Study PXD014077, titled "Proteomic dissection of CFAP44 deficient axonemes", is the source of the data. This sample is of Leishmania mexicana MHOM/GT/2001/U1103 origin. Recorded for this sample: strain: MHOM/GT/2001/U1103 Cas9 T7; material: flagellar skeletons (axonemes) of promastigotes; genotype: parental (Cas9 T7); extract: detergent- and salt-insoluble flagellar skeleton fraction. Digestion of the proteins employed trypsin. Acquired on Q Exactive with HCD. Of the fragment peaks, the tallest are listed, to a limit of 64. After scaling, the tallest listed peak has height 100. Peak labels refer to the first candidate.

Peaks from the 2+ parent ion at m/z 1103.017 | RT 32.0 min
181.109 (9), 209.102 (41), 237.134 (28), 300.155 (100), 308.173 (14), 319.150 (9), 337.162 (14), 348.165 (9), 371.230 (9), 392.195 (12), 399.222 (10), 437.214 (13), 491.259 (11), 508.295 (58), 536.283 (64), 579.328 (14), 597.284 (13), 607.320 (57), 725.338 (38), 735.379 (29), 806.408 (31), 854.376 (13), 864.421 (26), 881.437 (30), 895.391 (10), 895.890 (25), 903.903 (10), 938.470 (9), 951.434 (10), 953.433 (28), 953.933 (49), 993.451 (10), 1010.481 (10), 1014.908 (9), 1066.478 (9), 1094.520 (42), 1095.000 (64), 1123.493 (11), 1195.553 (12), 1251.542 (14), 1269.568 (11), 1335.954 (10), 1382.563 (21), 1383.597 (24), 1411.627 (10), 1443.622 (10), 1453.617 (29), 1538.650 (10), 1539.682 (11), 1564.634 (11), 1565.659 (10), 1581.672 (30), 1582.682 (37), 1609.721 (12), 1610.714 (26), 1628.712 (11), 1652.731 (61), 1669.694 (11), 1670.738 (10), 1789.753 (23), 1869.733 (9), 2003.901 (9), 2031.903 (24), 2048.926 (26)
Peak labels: b3 (300.155), b5 (536.283), y13-17 (1652.731), b6 (607.320), y15^2 M+1 (953.933), internal HA (209.102), y5 (725.338), y12-17 M+1 (1582.682), b8 (806.408), y6 (881.437), y12-17 (1581.672), b7 (735.379), y11-17 (1453.617), y15^2 (953.433), internal VH (237.134), y6-17 (864.421), y14-17 (1789.753), y10-17 (1382.563), a6 (579.328), y9-17 (1251.542), internal HAQ (337.162), internal VHA (308.173), y4 (597.284), internal AEVH (437.214), b11 (1195.553), y7-17 (993.451), y14^2 (903.903), b4 (399.222), y14-17^2 (895.391), y7 (1010.481), b10 (1066.478), internal HA-28 (181.109), a4 (371.230)
Ranking:
* VAEVHAQAMEEERQYMQR 0.99
Modified residues: none
Elemental formula: C91H145N29O31S2
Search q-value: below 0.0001
Source protein: Trichohyalin-plectin-homology domain-containing protein (LMXM_36_4910, E9ATS5)
Position in protein: 160-177